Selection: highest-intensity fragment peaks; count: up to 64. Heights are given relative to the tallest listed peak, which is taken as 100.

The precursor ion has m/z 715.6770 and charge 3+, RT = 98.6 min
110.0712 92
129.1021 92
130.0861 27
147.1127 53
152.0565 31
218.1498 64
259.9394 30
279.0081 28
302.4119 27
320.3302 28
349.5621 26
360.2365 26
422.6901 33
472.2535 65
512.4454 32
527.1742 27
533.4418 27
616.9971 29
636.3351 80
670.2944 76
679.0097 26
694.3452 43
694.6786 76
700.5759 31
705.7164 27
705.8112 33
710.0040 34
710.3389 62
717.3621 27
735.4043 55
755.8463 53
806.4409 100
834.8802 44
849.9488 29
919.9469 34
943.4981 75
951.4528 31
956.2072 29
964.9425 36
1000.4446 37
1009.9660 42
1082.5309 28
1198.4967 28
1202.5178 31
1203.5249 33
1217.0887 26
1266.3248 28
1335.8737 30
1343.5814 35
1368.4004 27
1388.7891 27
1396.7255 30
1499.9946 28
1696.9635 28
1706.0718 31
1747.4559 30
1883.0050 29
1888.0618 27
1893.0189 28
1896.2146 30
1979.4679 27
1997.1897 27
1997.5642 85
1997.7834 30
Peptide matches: {"KDFTM(+15.99)VFDAMHAVTGPYAK": "90%"}
Modified residues: oxidation on M5; Chemical formula: C97H145N23O28S2; Calculated monoisotopic mass: 2144.0071 Da; Error: +1.0 ppm; Share of listed intensity explained: 46%; Bond coverage: 8 of 18; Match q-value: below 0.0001; Protein match: phosphoglucomutase (alpha-D-glucose-1,6-bisphosphate-dependent) (CHLRE_06g278210v5, A8J8Z1); Residues: 250-268; Protein's organism: Chlamydomonas reinhardtii
Peak labels:
147.1127: y1
218.1498: y2
636.3351: y6
735.4043: y7
806.4409: y8
943.4981: y9
472.2535: y9^2
951.4528: y17^2
1000.4446: b8
1202.5178: b10
670.2944: b11^2
705.8112: b12^2
129.1021: y1-H2O
130.0861: y1-NH3
694.3452: prec-CH4SO^3
710.0040: prec-NH3^3
110.0712: Imm-H
694.6786: prec-CH4SO^3 iso1
710.3389: prec-NH3^3 iso1
1203.5249: b10 iso1

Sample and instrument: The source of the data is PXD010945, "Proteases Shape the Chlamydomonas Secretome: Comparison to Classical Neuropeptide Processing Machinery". The sample was obtained from Chlamydomonas reinhardtii. Sample conditions: material: soluble secretome of mating gametes; extract: SDS-PAGE gel slice, tryptic digest. Enzyme: trypsin. Note that the instrument was Orbitrap Fusion.